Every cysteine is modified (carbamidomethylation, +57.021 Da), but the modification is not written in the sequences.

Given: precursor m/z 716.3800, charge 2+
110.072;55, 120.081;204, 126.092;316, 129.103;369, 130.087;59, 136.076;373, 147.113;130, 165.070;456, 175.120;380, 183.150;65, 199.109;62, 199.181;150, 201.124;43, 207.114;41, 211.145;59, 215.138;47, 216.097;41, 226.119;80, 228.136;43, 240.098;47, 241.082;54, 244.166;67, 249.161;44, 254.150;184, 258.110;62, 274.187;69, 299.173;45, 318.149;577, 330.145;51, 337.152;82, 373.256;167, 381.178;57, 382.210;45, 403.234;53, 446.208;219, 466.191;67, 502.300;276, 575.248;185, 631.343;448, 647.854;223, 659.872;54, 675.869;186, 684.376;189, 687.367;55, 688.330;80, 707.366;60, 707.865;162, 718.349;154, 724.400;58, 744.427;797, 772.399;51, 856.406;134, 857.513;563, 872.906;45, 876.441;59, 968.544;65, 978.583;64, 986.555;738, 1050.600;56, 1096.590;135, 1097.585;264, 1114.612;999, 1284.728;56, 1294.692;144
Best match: [Acetyl]-M[Oxidation]KQEILEEVVR
Conf.: 95%
Calculated monoisotopic mass: 1430.7439 Da | Precursor error: +1.1 ppm | Bonds covered: 9 of 10 | Order not shown by the fragments: M1-K2
Fragment annotation:
y1: 175.120
internal QE-H2O: 240.098
b2-CH4SO: 254.150
internal QE: 258.110
y2: 274.187
b2: 318.149
y3: 373.256
b3-CH4SO: 382.210
b3: 446.208
y4: 502.300
b4: 575.248
y5: 631.343
b5: 688.330
parent-NH3^2+: 707.865
y6: 744.427
y7: 857.513
y8-H2O: 968.544
y8: 986.555
y9-NH3: 1097.585
y9: 1114.612

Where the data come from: The material is from Homo sapiens. Proteolysis: trypsin. Which fragmentation method? HCD.